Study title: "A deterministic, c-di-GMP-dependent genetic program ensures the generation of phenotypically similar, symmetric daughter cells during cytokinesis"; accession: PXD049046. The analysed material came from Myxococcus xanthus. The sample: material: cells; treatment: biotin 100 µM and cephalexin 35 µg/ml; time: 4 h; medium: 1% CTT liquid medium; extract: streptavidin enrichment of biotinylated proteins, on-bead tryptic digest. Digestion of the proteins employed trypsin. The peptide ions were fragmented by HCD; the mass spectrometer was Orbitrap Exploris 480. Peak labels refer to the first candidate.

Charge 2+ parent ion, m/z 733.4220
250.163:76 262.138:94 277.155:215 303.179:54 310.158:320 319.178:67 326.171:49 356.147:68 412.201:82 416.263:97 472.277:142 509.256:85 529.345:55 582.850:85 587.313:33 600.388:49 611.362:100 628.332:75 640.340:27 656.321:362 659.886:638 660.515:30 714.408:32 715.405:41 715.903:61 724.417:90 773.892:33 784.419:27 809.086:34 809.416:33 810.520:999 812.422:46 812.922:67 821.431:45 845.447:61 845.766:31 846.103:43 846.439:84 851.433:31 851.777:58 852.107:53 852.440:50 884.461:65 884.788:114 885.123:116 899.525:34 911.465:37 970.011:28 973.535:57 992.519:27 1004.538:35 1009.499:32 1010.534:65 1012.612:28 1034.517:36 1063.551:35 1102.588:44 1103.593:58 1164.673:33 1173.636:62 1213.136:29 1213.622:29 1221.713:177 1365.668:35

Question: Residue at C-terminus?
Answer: R, arginine.

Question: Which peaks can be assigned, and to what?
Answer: y3+ (303.179), y4+ (416.263), y5+ (529.345), y6+ (600.388), y8+ (810.520), y9++ (582.850), y10+ (1221.713), y10++ (611.362), y11++ (659.886), b4+ (656.321), a4+ (628.332), precursor-H2O++ (724.417), int GK(bio) (412.201), int PGK(bio) (509.256)

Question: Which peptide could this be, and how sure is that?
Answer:
#1 FPGK(bio)PLAIIAGR (0.90)

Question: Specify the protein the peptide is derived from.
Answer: 3-deoxy-manno-octulosonate cytidylyltransferase (kdsB, Q1DDB3), residues 19 to 30.